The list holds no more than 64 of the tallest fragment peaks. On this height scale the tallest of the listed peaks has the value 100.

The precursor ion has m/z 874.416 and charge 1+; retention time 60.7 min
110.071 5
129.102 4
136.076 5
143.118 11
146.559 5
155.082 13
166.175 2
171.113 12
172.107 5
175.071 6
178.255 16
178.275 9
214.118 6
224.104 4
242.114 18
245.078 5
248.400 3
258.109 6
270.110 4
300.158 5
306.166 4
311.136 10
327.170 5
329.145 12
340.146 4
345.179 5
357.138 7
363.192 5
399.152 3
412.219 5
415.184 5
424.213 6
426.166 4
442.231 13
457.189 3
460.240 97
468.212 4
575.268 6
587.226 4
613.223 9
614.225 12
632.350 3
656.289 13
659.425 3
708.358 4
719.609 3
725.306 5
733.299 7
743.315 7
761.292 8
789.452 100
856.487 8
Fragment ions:
* 460.240 = y(5)
* 242.114 = PGS internal
* 442.231 = y(5)-H2O
* 656.289 = b(7)
* 329.145 = PGSS internal
* 171.113 = b(2)
* 143.118 = a(2)
* 743.315 = b(8)
* 357.138 = DPGS internal
* 575.268 = y(6)
* 363.192 = y(4)
* 300.158 = b(3)
* 725.306 = b(8)-H2O
* 415.184 = b(4)
* 345.179 = y(4)-H2O
* 270.110 = DPG internal
* 306.166 = y(3)
* 224.104 = PGS-H2O internal
* 399.152 = EDPG internal
Ranked matches:
1. GLEDPGSSL [firm]
Explained intensity: 45% | Backbone bonds with an ion: 7 of 8 | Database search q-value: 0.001 | From protein: Tensin-3 (TNS3, Q68CZ2) | Residues: 433-441 | Protein's organism: Homo sapiens | Stretches of unproven order: G1-L2

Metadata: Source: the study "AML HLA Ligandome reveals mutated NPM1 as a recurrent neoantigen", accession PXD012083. Sample: Homo sapiens. Recorded for this sample: clinical group: acute myeloid leukemia; extract: HLA-bound peptides (immunoprecipitation). No protease digestion was performed before the peptides were measured. Method used for fragmentation: HCD.